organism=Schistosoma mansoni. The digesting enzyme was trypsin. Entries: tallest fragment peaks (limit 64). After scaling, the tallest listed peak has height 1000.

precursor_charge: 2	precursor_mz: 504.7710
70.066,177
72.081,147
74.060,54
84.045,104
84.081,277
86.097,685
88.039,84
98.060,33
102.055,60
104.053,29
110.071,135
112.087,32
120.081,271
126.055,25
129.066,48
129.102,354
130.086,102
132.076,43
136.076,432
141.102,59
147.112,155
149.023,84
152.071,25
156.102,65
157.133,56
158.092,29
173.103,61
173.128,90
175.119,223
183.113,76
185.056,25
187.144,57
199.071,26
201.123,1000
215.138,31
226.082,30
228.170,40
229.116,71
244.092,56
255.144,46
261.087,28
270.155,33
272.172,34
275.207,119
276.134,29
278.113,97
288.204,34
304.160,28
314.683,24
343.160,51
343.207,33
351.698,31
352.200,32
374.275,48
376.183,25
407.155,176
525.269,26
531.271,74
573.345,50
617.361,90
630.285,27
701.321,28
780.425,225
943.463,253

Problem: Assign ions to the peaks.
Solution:
72.081,Imm-V
84.045,Imm-E-H2O
84.081,Imm-K-NH3
86.097,Imm-L/I
88.039,a1
102.055,Imm-E
129.102,y1-H2O
130.086,y1-NH3
136.076,Imm-Y
147.112,y1
201.123,a2
226.082,NE-H2O internal
228.170,VK internal
229.116,b2
244.092,NE internal
275.207,y2
278.113,YN internal
343.160,NEV internal
374.275,y3
407.155,YNE internal
617.361,y5
780.425,y6

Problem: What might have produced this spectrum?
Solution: DIYNEVKK
How sure: 0.95

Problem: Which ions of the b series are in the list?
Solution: b2.

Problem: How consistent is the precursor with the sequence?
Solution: The mass error is -1.3 ppm, as the calculated m/z is 504.7717.

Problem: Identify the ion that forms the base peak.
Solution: m/z: 201.123 | Ion: a2 | Description: the first 2 residues (DI), charge 1+, minus CO

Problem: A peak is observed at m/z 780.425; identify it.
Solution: m/z 780.425 is y6: the last 6 residues (YNEVKK), charge 1+.